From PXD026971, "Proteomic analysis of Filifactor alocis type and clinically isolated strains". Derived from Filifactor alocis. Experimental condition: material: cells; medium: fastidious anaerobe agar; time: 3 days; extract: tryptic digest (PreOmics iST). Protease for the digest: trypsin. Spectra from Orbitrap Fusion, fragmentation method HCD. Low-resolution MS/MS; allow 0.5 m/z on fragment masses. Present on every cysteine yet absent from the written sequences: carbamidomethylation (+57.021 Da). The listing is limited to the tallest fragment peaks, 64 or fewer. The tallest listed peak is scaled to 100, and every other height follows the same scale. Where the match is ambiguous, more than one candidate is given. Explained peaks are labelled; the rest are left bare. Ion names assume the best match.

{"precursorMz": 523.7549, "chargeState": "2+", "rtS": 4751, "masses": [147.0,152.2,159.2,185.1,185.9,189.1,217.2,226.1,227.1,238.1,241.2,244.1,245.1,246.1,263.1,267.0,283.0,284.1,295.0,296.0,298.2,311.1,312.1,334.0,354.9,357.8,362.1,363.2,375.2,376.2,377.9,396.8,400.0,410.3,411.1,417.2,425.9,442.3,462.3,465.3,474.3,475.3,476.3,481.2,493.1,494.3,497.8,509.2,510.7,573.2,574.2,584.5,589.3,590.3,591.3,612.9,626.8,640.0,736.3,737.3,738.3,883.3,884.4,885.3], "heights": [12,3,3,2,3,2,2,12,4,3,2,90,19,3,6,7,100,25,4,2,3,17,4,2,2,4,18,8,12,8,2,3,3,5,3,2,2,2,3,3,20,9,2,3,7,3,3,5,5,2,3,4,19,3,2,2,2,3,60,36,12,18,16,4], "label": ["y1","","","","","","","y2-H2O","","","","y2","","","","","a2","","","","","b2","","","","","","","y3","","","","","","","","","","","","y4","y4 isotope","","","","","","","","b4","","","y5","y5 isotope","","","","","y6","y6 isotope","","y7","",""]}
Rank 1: YFFDVMPK
Assignment confidence: 0.99
Precursor error: +0.9 ppm
Bonds covered: 7 of 7
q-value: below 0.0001
Protein match: Pyruvate:ferredoxin oxidoreductase (nifJ, E8RK87)
Residues: 305-312
Organism: Filifactor alocis
Stretches of unproven order: none